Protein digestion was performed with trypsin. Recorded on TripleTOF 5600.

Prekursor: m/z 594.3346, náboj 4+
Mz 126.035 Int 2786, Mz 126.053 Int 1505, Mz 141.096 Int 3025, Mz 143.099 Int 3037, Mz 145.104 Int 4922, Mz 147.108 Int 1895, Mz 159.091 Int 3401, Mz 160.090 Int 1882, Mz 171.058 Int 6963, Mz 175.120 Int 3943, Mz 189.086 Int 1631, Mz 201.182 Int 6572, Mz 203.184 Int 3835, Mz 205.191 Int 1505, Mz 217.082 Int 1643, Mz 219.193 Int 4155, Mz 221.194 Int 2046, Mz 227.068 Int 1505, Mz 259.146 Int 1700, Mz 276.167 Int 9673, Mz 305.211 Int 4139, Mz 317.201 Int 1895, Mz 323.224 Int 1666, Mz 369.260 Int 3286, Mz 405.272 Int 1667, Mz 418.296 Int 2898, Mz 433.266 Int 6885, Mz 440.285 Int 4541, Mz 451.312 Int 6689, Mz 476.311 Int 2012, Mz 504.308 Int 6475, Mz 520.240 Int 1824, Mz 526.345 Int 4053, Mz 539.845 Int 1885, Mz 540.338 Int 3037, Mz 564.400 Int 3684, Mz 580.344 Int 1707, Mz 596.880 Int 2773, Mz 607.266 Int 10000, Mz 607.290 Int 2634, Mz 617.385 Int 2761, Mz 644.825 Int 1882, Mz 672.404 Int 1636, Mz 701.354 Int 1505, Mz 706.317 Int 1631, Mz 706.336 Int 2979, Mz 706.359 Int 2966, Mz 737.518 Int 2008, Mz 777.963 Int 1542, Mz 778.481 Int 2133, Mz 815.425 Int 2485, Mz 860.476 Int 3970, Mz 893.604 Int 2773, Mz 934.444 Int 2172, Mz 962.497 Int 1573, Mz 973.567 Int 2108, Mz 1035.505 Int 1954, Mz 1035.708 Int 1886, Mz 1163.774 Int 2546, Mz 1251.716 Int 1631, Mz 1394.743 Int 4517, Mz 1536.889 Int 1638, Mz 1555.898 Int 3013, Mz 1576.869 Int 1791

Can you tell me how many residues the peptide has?
It contains 15 residues.

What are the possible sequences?
[iTRAQ8plex]-K[iTRAQ8plex]VGWIFTDLVSEDTR
Probability: 0.99

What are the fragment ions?
607.266 [y5]; 276.167 [y2]; 305.211 [intact tag]; 175.120 [y1]; 159.091 [imm(W)]; 369.260 [b1++]; 540.338 [b4++]; 1555.898 [b8]; 706.336 [y6]; 596.880 [b5++]; 893.604 [b3]; 934.444 [y8]; 737.518 [b1]; 1035.505 [y9]; 520.240 [y4]

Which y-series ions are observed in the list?
y1, y2, y4, y5, y6, y8 and y9.